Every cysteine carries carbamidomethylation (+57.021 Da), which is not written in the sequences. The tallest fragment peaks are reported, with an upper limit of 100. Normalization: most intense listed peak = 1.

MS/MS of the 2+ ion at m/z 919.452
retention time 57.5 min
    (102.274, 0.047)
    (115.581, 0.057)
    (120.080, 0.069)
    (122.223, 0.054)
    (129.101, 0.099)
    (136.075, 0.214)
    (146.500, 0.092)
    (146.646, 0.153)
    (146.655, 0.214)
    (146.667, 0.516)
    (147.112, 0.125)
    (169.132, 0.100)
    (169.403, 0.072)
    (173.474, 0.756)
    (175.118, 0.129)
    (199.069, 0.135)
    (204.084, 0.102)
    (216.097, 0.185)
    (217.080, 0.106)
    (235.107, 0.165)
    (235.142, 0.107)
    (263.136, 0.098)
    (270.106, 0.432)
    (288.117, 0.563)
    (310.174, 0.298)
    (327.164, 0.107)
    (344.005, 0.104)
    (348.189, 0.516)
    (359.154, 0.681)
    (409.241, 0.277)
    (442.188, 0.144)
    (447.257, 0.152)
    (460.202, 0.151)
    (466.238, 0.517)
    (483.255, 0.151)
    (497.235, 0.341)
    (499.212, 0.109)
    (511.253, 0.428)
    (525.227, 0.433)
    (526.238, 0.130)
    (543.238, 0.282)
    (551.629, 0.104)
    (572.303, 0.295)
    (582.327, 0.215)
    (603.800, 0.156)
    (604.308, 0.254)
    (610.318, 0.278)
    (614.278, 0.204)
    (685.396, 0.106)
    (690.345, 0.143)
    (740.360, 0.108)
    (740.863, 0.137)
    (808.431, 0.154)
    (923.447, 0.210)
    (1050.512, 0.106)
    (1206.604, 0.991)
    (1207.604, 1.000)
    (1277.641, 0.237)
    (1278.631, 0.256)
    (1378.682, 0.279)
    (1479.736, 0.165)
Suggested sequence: [+42.0106]-SSAATTAPSVDKVDGFSR 99%
Explained intensity: 45%; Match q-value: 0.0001; Order not shown by the fragments: S1-S2, P8-V10, K12-D14, G15-S17
Peak identities:
imm. F 120.08
y1 175.12
b2-H2O 199.07
b2 217.08
b3-H2O 270.11
b3 288.12
b4 359.15
b5-H2O 442.19
b5 460.20
y4 466.24
b6-H2O 543.24
y11++ 603.80
b7-H2O 614.28
y7 808.43
y8 923.45
y11 1206.60
y11 M+1 1207.60
y12 1277.64
y13 1378.68
y14 1479.74

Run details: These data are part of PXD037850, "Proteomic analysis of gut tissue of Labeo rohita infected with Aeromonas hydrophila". The material is from Labeo rohita. Conditions of this sample: material: intestine tissue; treatment: vehicle (PBS injection); time: 48 hours post infection. Enzymatic digestion was performed using trypsin. Fragment spectra were generated by HCD and measured on Orbitrap Fusion.